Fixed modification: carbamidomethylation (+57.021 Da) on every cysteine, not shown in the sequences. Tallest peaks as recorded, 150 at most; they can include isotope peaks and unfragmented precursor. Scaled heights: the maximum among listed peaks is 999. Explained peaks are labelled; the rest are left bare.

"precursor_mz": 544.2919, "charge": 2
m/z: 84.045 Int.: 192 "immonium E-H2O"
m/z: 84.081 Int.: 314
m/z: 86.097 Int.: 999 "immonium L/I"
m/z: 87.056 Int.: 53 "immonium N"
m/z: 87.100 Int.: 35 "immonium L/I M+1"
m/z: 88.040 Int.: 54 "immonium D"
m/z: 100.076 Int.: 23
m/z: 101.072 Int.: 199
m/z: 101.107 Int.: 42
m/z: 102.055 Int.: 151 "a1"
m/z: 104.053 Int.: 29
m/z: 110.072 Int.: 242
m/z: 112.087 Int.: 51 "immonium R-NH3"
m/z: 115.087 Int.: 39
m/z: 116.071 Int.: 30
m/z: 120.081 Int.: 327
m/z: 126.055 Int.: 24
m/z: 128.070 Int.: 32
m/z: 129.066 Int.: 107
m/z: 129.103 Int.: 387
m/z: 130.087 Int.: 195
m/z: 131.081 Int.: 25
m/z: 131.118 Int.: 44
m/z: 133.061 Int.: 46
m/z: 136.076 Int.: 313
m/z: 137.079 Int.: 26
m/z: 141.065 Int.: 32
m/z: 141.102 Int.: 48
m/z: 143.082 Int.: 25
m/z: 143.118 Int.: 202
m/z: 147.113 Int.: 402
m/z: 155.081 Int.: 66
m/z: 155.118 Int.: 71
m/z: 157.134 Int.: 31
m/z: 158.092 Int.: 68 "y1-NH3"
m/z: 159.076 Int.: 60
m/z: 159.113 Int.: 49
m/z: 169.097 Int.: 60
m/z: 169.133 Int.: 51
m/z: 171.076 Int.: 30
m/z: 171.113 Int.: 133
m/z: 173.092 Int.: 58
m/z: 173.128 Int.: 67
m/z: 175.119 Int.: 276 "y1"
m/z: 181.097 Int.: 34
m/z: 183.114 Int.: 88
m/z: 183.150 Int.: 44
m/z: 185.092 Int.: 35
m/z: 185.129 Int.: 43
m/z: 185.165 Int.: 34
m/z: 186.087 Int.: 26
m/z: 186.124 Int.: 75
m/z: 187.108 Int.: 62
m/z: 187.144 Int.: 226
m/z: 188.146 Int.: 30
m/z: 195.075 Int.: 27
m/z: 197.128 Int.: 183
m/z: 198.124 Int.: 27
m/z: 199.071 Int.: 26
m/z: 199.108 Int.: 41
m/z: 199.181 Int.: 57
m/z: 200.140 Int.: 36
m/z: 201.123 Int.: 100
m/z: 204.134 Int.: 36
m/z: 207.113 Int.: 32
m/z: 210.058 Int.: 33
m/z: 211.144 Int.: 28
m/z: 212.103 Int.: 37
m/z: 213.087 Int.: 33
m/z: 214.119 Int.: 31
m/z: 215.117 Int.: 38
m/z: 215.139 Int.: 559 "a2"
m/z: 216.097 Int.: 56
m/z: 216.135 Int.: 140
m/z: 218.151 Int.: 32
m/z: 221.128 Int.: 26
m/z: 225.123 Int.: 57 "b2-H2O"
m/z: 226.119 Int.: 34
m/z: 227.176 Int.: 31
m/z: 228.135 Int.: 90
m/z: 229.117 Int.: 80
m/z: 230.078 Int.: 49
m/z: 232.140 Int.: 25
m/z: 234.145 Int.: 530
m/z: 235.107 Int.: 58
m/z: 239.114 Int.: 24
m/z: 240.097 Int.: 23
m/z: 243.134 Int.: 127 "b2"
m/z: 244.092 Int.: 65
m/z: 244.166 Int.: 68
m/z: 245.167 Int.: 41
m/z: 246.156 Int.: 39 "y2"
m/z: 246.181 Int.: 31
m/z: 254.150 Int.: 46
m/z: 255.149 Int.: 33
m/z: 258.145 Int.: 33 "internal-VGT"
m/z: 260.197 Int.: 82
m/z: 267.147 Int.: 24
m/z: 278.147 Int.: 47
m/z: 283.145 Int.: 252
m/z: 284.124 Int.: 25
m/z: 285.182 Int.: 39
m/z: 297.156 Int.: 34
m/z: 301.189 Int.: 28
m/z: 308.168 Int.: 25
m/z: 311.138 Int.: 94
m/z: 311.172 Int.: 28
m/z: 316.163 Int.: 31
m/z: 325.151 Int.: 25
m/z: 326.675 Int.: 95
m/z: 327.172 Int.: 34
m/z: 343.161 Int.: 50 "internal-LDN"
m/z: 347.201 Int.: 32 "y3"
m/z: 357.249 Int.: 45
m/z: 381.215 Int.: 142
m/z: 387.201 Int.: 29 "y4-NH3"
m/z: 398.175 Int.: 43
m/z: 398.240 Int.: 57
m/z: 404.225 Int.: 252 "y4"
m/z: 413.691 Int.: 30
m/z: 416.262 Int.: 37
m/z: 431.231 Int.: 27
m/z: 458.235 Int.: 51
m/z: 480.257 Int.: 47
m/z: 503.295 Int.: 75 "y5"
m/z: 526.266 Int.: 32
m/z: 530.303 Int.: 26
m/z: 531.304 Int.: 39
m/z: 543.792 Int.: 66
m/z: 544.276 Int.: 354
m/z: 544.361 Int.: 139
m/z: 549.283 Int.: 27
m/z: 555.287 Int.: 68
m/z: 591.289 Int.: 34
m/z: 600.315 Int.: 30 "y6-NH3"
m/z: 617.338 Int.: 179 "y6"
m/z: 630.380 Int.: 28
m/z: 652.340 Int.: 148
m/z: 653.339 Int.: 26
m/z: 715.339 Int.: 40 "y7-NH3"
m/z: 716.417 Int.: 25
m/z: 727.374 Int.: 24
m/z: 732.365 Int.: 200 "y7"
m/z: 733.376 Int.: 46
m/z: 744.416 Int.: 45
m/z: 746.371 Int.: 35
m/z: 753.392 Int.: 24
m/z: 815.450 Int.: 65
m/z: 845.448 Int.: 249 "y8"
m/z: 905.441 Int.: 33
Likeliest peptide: EILDNVGTAR - 99%
PTMs: none
Chemical formula: C45H78N14O17
Intensity explained: 29%
Bond coverage: 8 of 9

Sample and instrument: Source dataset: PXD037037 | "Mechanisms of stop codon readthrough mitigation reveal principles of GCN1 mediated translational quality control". The study's record names Caenorhabditis elegans and Homo sapiens. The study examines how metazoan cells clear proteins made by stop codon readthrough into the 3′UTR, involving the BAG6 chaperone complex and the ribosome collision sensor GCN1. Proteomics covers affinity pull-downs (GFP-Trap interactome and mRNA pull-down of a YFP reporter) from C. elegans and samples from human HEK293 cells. Digestion protease: trypsin. Precursors were fragmented using HCD; instrument: Q Exactive HF.